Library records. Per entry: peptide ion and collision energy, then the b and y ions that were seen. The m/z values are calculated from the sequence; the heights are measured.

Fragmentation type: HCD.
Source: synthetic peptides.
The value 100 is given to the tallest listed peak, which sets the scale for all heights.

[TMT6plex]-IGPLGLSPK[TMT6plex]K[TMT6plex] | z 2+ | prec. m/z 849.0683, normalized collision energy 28
1354.882 ... 100 <y9+>
343.254 ... 92 <b1+>
830.586 ... 90 <y3+>
677.945 ... 71 <y9++>
917.618 ... 70 <y4+>
400.276 ... 56 <b2+>
1087.724 ... 50 <y6+>
376.276 ... 44 <y1+>
867.550 ... 35 <b7+>
667.434 ... 34 <b5+>
780.518 ... 34 <b6+>
1297.861 ... 34 <y8+>
610.413 ... 27 <b4+>
649.434 ... 20 <y8++>
1030.703 ... 15 <y5+>
661.434 ... 13 <b9++>
1200.808 ... 11 <y7+>
544.366 ... 9 <y6++>
497.328 ... 5 <b3+>
1321.861 ... 5 <b9+>

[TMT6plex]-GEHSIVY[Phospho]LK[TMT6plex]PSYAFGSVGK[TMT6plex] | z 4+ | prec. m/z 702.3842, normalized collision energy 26
433.297 ... 100 <y2+>
783.428 ... 70 <b9++>
662.016 ... 52 <b13+++>
522.621 ... 48 <b9+++>
676.419 ... 32 <y5+>
711.039 ... 32 <b14+++>
376.276 ... 22 <y1+>
730.046 ... 21 <b15+++>
532.366 ... 20 <y3+>
992.521 ... 18 <b13++>
426.742 ... 17 <b6++>
548.257 ... 17 <b7++>
619.398 ... 14 <y4+>
823.488 ... 14 <y6+>
759.057 ... 13 <b16+++>
320.666 ... 12 <b4++>
1241.673 ... 12 <y10+>
377.208 ... 11 <b5++>
1066.055 ... 11 <b14++>
621.340 ... 10 <y10++>
1094.566 ... 10 <b15++>
266.686 ... 8 <y3++>
799.969 ... 8 <y11++>
811.087 ... 7 <b18+++>
978.026 ... 7 <y13++>
604.799 ... 6 <b8++>
310.202 ... 5 <y4++>

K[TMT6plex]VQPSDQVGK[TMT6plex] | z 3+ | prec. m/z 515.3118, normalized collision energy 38
433.297 ... 100 <y2+>
585.392 ... 56 <b3+>
457.334 ... 55 <b2+>
532.366 ... 36 <y3+>
376.276 ... 18 <y1+>
660.424 ... 10 <y4+>
775.451 ... 10 <y5+>
480.272 ... 9 <y7++>
862.483 ... 9 <y6+>
959.536 ... 9 <y7+>
884.504 ... 7 <b6+>
442.756 ... 4 <b6++>
506.785 ... 3 <b7++>